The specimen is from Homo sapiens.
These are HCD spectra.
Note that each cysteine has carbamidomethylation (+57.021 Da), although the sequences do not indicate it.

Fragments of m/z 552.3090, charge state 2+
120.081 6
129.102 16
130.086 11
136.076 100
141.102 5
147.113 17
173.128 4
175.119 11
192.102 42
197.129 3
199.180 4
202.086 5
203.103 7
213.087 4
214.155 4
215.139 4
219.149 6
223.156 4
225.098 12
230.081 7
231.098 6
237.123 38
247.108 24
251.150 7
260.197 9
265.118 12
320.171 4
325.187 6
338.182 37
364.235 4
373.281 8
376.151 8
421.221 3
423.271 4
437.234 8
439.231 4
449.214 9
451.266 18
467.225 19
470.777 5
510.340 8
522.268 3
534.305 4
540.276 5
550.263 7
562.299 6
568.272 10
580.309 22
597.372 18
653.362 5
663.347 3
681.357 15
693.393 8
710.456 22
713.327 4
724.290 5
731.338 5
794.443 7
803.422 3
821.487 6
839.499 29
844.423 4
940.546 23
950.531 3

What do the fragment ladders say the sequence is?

At charge 2+, a precursor m/z of 552.3090 gives a neutral mass of 1102.603 Da.

y series, reading in from the C-terminus, initial value water plus a proton (19.018):
y1 147.113: +128.095 = K
y2 260.197: +113.084 = L/I
y3 373.281: +113.084 = L/I
y4 510.340: +137.059 = H
y5 597.372: +87.032 = S
y6 710.456: +113.084 = L/I
y7 839.499: +129.043 = E
y8 940.546: +101.047 = T
Last y ion to MH+: 163.06 = Y

In the b series, reading runs from the N-terminus and begins at a proton (1.007):
b2 265.118: +264.111 = a mass that would fit T + Y
b? 731.338: +466.220 = unidentified residues
b? 844.423: +113.085 = L/I
The gap from the last b ion to the whole peptide (MH+, less water) is 241.18, which corresponds to a mass that would fit K + L/I

So the match is YTELSHIIK, and its mass works out to 1102.602 Da. The mass differences alone cannot distinguish L from I.

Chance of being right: 99%
Labelled peaks: 136.076: imm Y; 237.123: a2; 338.182: internal LSH; 839.499: y7; 247.108: b2-H2O; 940.546: y8; 710.456: y6; 467.225: internal ELSH; 597.372: y5; 451.266: internal LSHI; 147.113: y1; 129.102: y1-H2O; 225.098: internal SH; 265.118: b2; 130.086: y1-NH3; 260.197: y2; 510.340: y4; 373.281: y3; 376.151: b3-H2O; 251.150: internal HI; 203.103: internal TE-CO; 231.098: internal TE; 821.487: y7-H2O; 731.338: b6; 470.777: y8++; 364.235: internal HII; 223.156: internal HI-CO; 320.171: internal LSH-H2O; 713.327: b6-H2O; 844.423: b7; 213.087: internal TE-H2O